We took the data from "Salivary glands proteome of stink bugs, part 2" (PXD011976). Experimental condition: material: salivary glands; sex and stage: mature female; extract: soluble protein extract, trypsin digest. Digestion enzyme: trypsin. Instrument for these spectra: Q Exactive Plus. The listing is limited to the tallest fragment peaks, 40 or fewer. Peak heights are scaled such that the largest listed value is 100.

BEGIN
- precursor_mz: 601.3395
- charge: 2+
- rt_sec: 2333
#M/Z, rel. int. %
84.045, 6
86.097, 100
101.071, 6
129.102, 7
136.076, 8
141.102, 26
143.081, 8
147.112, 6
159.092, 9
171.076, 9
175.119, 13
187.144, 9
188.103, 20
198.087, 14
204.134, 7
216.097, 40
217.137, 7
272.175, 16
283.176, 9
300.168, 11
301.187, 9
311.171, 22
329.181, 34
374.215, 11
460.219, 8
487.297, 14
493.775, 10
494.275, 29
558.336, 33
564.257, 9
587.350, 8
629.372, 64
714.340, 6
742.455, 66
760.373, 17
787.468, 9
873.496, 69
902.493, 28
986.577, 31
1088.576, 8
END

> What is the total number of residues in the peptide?
A total of 11 residues.

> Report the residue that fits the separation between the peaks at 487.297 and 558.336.
A difference of 71.039 is observed; it matches alanine (A), residue mass 71.037.

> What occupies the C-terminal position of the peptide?
R, arginine.

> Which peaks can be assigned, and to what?
ion	m/z
y1	175.119
y3	374.215
y4	487.297
y5	558.336
y6	629.372
y7	742.455
y8	873.496
y9	986.577
b2	216.097
b3	329.181
b4	460.219
b2-H2O	198.087
b3-H2O	311.171
a2	188.103
a3	301.187
internal-AA	143.081
immonium Q-NH3	84.045
immonium L/I	86.097
immonium Q	101.071

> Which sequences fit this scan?
1) NTLMLAALQAR - 99%

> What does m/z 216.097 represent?
m/z 216.097 corresponds to b2, i.e. the first 2 residues (NT), charge 1+.

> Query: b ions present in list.
b2, b3 and b4.